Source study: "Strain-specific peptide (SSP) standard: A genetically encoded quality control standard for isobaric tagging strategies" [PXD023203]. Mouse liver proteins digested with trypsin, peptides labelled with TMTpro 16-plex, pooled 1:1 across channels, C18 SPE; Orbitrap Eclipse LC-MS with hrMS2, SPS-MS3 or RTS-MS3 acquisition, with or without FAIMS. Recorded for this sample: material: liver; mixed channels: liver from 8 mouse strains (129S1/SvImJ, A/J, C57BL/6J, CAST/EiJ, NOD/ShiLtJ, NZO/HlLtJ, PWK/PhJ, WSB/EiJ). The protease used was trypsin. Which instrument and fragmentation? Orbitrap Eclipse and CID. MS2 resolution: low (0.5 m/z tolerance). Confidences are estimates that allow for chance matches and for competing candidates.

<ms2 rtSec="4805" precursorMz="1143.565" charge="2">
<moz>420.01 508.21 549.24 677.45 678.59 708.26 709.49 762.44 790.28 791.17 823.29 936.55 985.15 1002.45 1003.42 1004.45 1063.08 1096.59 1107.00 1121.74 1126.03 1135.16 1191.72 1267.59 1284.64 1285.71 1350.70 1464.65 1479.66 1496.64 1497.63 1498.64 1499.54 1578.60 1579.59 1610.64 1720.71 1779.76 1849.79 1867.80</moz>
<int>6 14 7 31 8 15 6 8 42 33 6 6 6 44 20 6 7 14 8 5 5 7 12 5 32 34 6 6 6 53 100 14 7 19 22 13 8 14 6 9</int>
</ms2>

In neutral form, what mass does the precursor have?
2285.115 Da, i.e. (m/z − 1.00728) × 2.

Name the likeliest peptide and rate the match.
[TMTpro]-DEQIPDGMC[Carbamidomethyl]IDAEGK[TMTpro] (99%)

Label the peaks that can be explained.
420.01: b1, 508.21: y2, 549.24: b2, 677.45: b3, 678.59: b3 M+1, 708.26: y4, 762.44: a4, 790.28: b4, 823.29: y5, 936.55: y6, 1002.45: b6, 1003.42: b6 M+1, 1096.59: y7, 1267.59: y9-NH3, 1284.64: y9, 1350.70: b9, 1479.66: y11-NH3, 1496.64: y11, 1578.60: b11, 1579.59: b11 M+1, 1720.71: y13-NH3, 1849.79: y14-NH3